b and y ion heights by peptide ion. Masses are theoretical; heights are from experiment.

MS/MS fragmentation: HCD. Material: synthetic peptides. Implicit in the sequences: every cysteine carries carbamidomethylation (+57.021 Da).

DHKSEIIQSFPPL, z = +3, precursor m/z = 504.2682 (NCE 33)
> 132.102: 21 [y1]
> 229.155: 100 [y2]
> 253.093: 19 [b2]
> 326.207: 82 [y3]
> 355.677: 2 [b6^2]
> 381.188: 2 [b3]
> 412.219: 4 [b7^2]
> 468.220: 3 [b4]
> 473.276: 1 [y4]
> 476.248: 9 [b8^2]
> 519.764: 26 [b9^2]
> 593.299: 12 [b10^2]
> 597.263: 3 [b5]
> 641.825: 1 [b11^2]
> 710.347: 7 [b6]
> 823.431: 5 [b7]
> 951.489: 2 [b8]
> 1038.521: 3 [b9]
> 1185.590: 1 [b10]

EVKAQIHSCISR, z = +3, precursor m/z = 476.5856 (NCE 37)
> 175.119: 17 [y1]
> 229.118: 4 [b2]
> 262.151: 9 [y2]
> 375.235: 10 [y3]
> 380.182: 35 [y6^2]
> 436.724: 9 [y7^2]
> 500.753: 3 [y8^2]
> 527.261: 7 [b9^2]
> 535.266: 27 [y4]
> 536.272: 29 [y9^2]
> 556.309: 10 [b5]
> 600.319: 16 [y10^2]
> 622.298: 100 [y5]
> 669.393: 1 [b6]
> 759.357: 57 [y6]
> 872.441: 20 [y7]
> 1000.499: 7 [y8]
> 1071.536: 6 [y9]

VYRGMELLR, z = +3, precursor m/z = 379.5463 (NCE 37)
> 175.119: 100 [y1]
> 201.147: 1 [y3^2]
> 210.124: 1 [b3^2]
> 263.139: 1 [b2]
> 288.203: 32 [y2]
> 304.155: 6 [b5^2]
> 401.287: 38 [y3]
> 419.240: 5 [b3]
> 437.750: 14 [y7^2]
> 476.262: 7 [b4]
> 519.282: 73 [y8^2]
> 530.330: 20 [y4]
> 607.302: 6 [b5]
> 661.370: 7 [y5]
> 718.392: 50 [y6]
> 736.345: 5 [b6]

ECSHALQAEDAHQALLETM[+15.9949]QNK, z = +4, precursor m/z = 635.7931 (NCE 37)
> 147.113: 20 [y1]
> 261.156: 32 [y2]
> 389.214: 8 [y3]
> 514.171: 19 [b4]
> 536.250: 21 [y4]
> 585.209: 24 [b5]
> 637.297: 50 [y5]
> 675.281: 27 [b12^2]
> 698.293: 23 [b6]
> 739.310: 28 [b13^2]
> 766.340: 100 [y6]
> 774.828: 28 [b14^2]
> 822.388: 8 [y14^2]
> 826.351: 6 [b7]
> 879.424: 27 [y7]

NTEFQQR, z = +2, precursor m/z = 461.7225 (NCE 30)
> 175.119: 52 [y1]
> 216.098: 28 [b2]
> 303.178: 22 [y2]
> 404.701: 5 [y6^2]
> 431.236: 31 [y3]
> 578.305: 100 [y4]
> 707.347: 90 [y5]
> 808.395: 8 [y6]

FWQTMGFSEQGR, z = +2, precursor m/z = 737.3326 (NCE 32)
> 175.119: 17 [y1]
> 232.140: 9 [y2]
> 334.155: 51 [b2]
> 360.199: 19 [y3]
> 462.214: 10 [b3]
> 489.242: 9 [y4]
> 563.261: 7 [b4]
> 576.274: 27 [y5]
> 723.342: 19 [y6]
> 780.363: 85 [y7]
> 911.404: 55 [y8]
> 1012.452: 100 [y9]
> 1140.510: 70 [y10]

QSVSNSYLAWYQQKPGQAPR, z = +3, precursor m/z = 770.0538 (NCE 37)
> 172.108: 3 [y3^2]
> 175.119: 14 [y1]
> 216.098: 4 [b2]
> 272.172: 16 [y2]
> 343.209: 8 [y3]
> 471.267: 3 [y4]
> 528.289: 5 [y5]
> 586.812: 7 [y10^2]
> 625.342: 100 [y6]
> 679.852: 4 [y11^2]
> 753.437: 21 [y7]
> 881.495: 16 [y8]
> 1009.554: 20 [y9]
> 1172.617: 27 [y10]
> 1358.696: 7 [y11]